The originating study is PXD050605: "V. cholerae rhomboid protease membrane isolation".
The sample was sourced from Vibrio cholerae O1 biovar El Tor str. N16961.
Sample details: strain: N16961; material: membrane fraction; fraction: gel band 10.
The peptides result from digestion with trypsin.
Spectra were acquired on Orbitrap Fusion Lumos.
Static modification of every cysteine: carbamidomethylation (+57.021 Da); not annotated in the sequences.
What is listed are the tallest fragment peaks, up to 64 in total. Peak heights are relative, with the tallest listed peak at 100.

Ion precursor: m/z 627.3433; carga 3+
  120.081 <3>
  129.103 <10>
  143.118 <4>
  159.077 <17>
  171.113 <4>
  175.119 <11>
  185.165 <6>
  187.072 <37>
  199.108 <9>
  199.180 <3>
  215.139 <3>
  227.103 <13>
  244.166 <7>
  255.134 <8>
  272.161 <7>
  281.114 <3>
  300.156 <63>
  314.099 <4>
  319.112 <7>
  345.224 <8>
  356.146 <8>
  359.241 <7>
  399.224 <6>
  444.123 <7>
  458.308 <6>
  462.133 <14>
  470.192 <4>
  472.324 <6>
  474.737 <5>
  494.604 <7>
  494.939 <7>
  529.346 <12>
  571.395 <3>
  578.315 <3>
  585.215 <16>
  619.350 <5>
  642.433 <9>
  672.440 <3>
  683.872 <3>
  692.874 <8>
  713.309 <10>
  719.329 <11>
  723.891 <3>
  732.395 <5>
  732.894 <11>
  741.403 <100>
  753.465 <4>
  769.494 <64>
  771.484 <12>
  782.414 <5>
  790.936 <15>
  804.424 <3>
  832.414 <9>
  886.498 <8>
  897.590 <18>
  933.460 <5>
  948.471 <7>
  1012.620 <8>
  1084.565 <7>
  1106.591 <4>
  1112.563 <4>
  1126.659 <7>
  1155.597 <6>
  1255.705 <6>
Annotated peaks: 741.403 [y(13)++]; 769.494 [y(7)]; 300.156 [b(3)]; 187.072 [b(2)]; 897.590 [y(8)]; 159.077 [a(2)]; 585.215 [internal-PEEND]; 790.936 [y(14)++]; 227.103 [internal-PE]; 175.119 [y(1)]; 732.894 [y(13)-NH3++]; 713.309 [internal-PEENDK]; 199.108 [internal-PT]; 692.874 [y(12)++]; 1012.620 [y(9)]; 356.146 [internal-PEE]; 272.161 [a(3)]; 1126.659 [y(10)]; 359.241 [y(3)]; 1255.705 [y(11)]; 399.224 [b(4)]; 472.324 [y(4)]; 619.350 [y(11)-H2O++]; 732.395 [y(13)-H2O++]; 470.192 [internal-PEEN]; 171.113 [internal-PT-CO]; 683.872 [y(12)-H2O++]; 571.395 [y(5)]; 672.440 [y(6)]
Peptide: DALVPEENDKPTVIALR (99%)
Mods: none
Chemical formula: C82H138N22O28
Calculated mass: 1879.0051 Da
Precursor error: +1.6 ppm
Explained intensity: 68%
Bond coverage: 14 of 16
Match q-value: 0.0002
Protein: DNA-directed RNA polymerase subunit omega (rpoZ, Q9KNM3)
Position in protein: 36-52
Species: Vibrio cholerae
Measured neutral mass: 1879.008 Da
Order taken from the database: D1-A2, A15-L16